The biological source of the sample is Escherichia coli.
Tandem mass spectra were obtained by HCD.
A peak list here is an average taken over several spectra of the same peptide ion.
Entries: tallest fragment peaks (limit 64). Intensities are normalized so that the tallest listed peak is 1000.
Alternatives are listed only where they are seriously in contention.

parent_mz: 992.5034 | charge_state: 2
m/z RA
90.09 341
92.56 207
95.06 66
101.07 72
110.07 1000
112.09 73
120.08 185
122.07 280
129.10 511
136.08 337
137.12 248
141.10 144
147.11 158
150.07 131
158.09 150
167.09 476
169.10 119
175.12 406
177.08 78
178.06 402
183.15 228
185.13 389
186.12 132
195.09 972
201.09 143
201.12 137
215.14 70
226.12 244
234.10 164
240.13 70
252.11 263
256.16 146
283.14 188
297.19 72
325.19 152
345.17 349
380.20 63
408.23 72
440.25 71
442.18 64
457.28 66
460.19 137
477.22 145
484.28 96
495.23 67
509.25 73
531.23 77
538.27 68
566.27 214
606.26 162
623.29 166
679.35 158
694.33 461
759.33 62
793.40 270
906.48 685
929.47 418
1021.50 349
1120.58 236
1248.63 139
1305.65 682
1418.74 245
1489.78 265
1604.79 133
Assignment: GHGKDALGQVDIVANYNGR (confidence 0.99)
Modifications: none
Backbone bonds with an ion: 15 of 18
Source protein: 2-isopropylmalate synthase (leuA, P09151)
Order not fixed by the main ion series: G1-H2, Y16-G18
Explained peaks:
- Q immonium, 101.07
- H immonium, 110.07
- R-NH3 immonium, 112.09
- Y immonium, 136.08
- y1-NH3, 158.09
- a2, 167.09
- y1, 175.12
- b2-H2O, 177.08
- int AL, 185.13
- int GK, 186.12
- b2, 195.09
- b3-H2O, 234.10
- b3, 252.11
- b4, 380.20
- b5-H2O, 477.22
- b5, 495.23
- y4, 509.25
- a6, 538.27
- b6, 566.27
- y5-NH3, 606.26
- y5, 623.29
- b7, 679.35
- y6, 694.33
- y7, 793.40
- y8, 906.48
- y9, 1021.50
- y10, 1120.58
- y11, 1248.63
- y12, 1305.65
- y13, 1418.74
- y14, 1489.78
- y15, 1604.79